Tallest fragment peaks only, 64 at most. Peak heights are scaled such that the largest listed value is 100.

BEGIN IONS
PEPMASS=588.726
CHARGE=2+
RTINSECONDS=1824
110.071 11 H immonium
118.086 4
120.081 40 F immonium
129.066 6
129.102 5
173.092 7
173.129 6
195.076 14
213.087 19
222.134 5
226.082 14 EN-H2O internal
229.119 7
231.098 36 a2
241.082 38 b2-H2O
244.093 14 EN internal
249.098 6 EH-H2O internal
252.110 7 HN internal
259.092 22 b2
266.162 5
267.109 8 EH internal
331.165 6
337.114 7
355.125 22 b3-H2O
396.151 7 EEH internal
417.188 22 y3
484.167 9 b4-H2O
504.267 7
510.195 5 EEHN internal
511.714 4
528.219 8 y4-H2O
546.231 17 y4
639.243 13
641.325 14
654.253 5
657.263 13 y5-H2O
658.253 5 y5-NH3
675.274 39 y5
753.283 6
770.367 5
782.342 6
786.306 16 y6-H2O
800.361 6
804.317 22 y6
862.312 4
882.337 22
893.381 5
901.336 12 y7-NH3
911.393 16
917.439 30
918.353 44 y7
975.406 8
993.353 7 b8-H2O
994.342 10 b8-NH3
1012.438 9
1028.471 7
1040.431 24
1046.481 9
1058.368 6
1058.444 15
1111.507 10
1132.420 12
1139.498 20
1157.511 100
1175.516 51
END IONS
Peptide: EENEEEHNF
Assignment confidence: near certain
PTMs: none | Calculated monoisotopic mass: 1175.4367 Da | Share of listed intensity explained: 47% | Cleavages seen: 5 of 8 | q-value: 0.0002 | From protein: Nibrin (NBN, O60934) | Protein's organism: Homo sapiens | Precursor neutral mass: 1175.437 Da | Order taken from the database: H7-F9
Likely interfering peptide: EEFEHKEEV/2 at m/z 588.26, with y1 = 118.09, y4 = 504.27, y5 = 641.33, y6 = 770.37, b6 = 800.36, y7 = 917.44, y8 = 1046.48, b8 = 1058.44

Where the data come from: Taxonomy: Homo sapiens. Experimental condition: material: primary tumor tissue (large intestine); clinical group: colorectal adenocarcinoma; extract: HLA class I peptides (W6/32 immunoprecipitation). Enzyme: none (no digestion step). The mass spectrometer used for acquisition was Orbitrap Ascend.